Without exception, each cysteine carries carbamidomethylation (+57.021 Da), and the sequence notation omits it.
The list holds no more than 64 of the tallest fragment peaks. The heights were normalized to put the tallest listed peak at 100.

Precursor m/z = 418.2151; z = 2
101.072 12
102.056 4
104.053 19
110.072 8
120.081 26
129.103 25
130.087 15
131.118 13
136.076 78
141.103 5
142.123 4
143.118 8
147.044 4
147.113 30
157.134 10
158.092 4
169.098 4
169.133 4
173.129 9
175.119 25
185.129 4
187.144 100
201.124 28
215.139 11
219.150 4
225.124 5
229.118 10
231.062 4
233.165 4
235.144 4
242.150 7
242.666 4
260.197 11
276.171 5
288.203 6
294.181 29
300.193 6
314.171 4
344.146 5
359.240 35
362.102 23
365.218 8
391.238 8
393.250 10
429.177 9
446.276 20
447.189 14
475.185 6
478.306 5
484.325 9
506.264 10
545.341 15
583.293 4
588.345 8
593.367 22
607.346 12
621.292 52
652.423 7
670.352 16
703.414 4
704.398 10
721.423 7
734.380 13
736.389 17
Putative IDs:
1. TLDDMIK, 0.99
Precursor error: -0.1 ppm | Share of listed intensity explained: 37% | Bond coverage: 6 of 6 | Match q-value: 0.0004 | Protein: protein disulfide-isomerase (Tb07.27M11.560, Q57WS0) | Protein positions: 254-260 | Measured neutral mass: 834.416 Da | Order not fixed by the main ion series: none
Peak annotations:
ion	m/z
immonium M	104.053
y1-H2O	129.103
y1-NH3	130.087
y1	147.113
a2	187.144
b2	215.139
y2	260.197
int(LDD)	344.146
int(DDM)	362.102
y3	391.238
int(LDDM)	475.185
y4	506.264
y5	621.292
y6	734.380

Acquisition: Sample organism: Trypanosoma brucei. Sample details: material: cells; time: bloodstream form. The digesting enzyme was trypsin. Tandem mass spectra were obtained on Q Exactive. The peak lists were processed by MaxQuant, which moves fragments of known charge to their 1+ m/z.